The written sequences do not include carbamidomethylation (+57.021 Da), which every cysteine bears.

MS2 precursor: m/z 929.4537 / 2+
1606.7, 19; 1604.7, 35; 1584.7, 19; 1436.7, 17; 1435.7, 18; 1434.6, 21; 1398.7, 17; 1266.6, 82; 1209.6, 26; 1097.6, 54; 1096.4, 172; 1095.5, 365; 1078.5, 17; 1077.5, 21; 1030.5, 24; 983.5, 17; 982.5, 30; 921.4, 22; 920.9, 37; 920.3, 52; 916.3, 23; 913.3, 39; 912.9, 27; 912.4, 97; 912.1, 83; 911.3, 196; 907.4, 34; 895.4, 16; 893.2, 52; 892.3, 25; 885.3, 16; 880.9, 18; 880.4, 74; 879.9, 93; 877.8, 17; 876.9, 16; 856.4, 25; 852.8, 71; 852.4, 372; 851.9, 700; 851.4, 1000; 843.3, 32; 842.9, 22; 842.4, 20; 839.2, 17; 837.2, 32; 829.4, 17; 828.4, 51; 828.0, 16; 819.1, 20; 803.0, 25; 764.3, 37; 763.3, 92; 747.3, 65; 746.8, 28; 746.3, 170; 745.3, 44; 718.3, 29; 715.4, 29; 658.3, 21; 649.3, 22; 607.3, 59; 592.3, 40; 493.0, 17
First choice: VGPP[Oxidation]GPAGNP[Oxidation]GPP[Oxidation]GPTGQAGK
Probability correct: 70%
Observed mass: 1856.893 Da
Marked peaks:
mz,ion
592.3,b7+
649.3,b8+
658.3,y7+
715.4,y8+
745.3,b9-H2O+
746.3,b9-NH3+
763.3,b9+
764.3,b9+ isotope
803.0,y18++
828.4,y9+
829.4,y9+ isotope
851.4,y19++
879.9,y20++
907.4,y10-H2O+
916.3,b11-NH3+
982.5,y11+
983.5,y11+ isotope
1030.5,b12+
1077.5,y12-H2O+
1095.5,y12+
1096.4,y12+ isotope
1209.6,y13+
1266.6,y14+
1398.7,b16+
1434.6,y16+
1435.7,y16+ isotope
1604.7,y18+

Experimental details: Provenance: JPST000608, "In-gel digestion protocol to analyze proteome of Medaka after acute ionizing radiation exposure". Recorded for this sample: organism: Oryzias latipes (Medaka); genotype: wild type. Digestion: trypsin. MS2 resolution: low (0.5 m/z tolerance).